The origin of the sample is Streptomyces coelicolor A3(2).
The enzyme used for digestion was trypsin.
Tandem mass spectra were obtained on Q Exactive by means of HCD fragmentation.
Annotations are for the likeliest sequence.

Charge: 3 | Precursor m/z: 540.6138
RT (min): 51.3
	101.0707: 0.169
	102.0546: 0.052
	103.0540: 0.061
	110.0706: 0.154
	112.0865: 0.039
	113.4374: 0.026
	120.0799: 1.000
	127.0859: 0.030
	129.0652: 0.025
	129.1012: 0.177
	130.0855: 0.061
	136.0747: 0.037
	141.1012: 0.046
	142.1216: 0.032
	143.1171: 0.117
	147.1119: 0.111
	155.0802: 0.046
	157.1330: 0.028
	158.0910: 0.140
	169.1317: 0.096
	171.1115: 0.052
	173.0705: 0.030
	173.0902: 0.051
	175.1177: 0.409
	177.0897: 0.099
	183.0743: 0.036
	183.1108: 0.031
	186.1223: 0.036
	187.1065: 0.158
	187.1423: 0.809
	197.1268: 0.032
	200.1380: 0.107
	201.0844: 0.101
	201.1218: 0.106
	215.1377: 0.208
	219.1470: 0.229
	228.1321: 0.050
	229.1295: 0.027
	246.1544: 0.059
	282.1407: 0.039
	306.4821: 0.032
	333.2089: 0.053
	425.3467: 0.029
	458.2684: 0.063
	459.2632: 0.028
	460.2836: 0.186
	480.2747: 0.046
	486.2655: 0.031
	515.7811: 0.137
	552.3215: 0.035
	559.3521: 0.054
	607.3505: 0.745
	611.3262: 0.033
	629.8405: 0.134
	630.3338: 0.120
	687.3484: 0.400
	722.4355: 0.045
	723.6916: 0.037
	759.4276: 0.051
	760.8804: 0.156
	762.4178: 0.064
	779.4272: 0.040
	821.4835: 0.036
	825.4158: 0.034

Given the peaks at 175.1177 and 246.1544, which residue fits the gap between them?
Between the peaks lies a gap of 71.0367, matching alanine (A), for which the residue mass is 71.0371.

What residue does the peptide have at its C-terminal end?
Arginine, symbol R.

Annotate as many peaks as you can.
y1 +R = 175.1177, y2 +A = 246.1544, y5 +TLV = 559.3521, y7 +AE = 759.4276, y8^2+ +R = 458.2684, y9^2+ +D = 515.7811, y11^2+ +VE = 629.8405, y12^2+ +D = 687.3484, y13^2+ +F = 760.8804, y1-17 = 158.0910, b2-18 = 229.1295, a2 = 219.1470, immonium E = 102.0546, immonium R-17 = 112.0865, immonium F = 120.0799

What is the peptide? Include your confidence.
VFDVEDRAETLVAR
Estimated confidence: 99%
Other candidates: none

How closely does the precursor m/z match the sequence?
Compared with the calculated m/z (540.6178), the error amounts to -7.3 ppm.

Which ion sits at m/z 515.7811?
The ion y9^2+ accounts for m/z 515.7811: the last 9 residues (DRAETLVAR), charge 2+.

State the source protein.
Iron transport lipoprotein (SCO7218, Q9K467), residues 192 to 205.

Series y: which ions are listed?
y1, y2, y5, y7, y8, y9, y11, y12 and y13.